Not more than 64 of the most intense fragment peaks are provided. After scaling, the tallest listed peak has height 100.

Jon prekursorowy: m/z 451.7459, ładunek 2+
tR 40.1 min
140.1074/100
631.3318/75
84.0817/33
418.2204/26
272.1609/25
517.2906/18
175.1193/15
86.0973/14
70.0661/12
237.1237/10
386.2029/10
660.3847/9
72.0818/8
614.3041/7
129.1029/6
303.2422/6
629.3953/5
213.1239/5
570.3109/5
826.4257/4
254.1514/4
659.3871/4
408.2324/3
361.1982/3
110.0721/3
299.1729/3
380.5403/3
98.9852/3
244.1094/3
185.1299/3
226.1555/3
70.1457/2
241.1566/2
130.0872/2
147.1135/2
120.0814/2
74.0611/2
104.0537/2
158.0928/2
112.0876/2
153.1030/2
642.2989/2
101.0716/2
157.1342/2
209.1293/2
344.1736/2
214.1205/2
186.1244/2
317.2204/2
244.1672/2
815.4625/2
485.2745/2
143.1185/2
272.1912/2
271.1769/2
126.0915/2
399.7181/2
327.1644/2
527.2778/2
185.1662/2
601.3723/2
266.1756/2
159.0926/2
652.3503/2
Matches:
  SK(prop)NVGWR, probable, 90%
Modifications: propionylation on K2; Molecular formula: C40H63N13O11; Theoretical neutral mass: 901.4770 Da; Error: +0.3 ppm; Explained intensity: 45%; Backbone bonds with an ion: 6 of 6; From protein: DNA repair nuclease/redox regulator APEX1 (APEX1, P27695); Protein positions: 275-281; Protein's organism: Homo sapiens; Precursor neutral mass: 901.477 Da
What each peak is:
140.1074/100 unknown
631.3318/75 y5
84.0817/33 unknown
418.2204/26 y3
272.1609/25 b2
517.2906/18 y4
175.1193/15 y1
86.0973/14 unknown
70.0661/12 unknown
237.1237/10 unknown
386.2029/10 b3
660.3847/9 unknown
72.0818/8 immonium V
614.3041/7 y5-NH3
129.1029/6 unknown
303.2422/6 unknown
629.3953/5 unknown
213.1239/5 unknown
570.3109/5 unknown
826.4257/4 unknown
254.1514/4 b2-H2O
659.3871/4 unknown
408.2324/3 y6^2
361.1982/3 y2
110.0721/3 unknown
299.1729/3 internal-K(prop)N
380.5403/3 unknown
98.9852/3 unknown
244.1094/3 internal-GW
185.1299/3 unknown
226.1555/3 unknown
70.1457/2 unknown
241.1566/2 unknown
130.0872/2 unknown
147.1135/2 unknown
120.0814/2 unknown
74.0611/2 unknown
104.0537/2 unknown
158.0928/2 y1-NH3
112.0876/2 immonium R-NH3
153.1030/2 unknown
642.2989/2 unknown
101.0716/2 unknown
157.1342/2 unknown
209.1293/2 unknown
344.1736/2 y2-NH3
214.1205/2 internal-NV
186.1244/2 internal-NV-CO
317.2204/2 unknown
244.1672/2 a2
815.4625/2 y6
485.2745/2 b4
143.1185/2 unknown
272.1912/2 unknown
271.1769/2 internal-K(prop)N-CO
126.0915/2 unknown
399.7181/2 y6-NH3^2
327.1644/2 unknown
527.2778/2 unknown
185.1662/2 unknown
601.3723/2 unknown
266.1756/2 unknown
159.0926/2 immonium W
652.3503/2 unknown

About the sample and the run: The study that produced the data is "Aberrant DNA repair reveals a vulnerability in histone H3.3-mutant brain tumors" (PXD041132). The specimen is from Homo sapiens. Conditions of this sample: strain: U2OS; material: cells (histone gel bands from total extract). Proteins were digested with trypsin. The peptide ions were fragmented by HCD; the mass spectrometer was Q Exactive HF.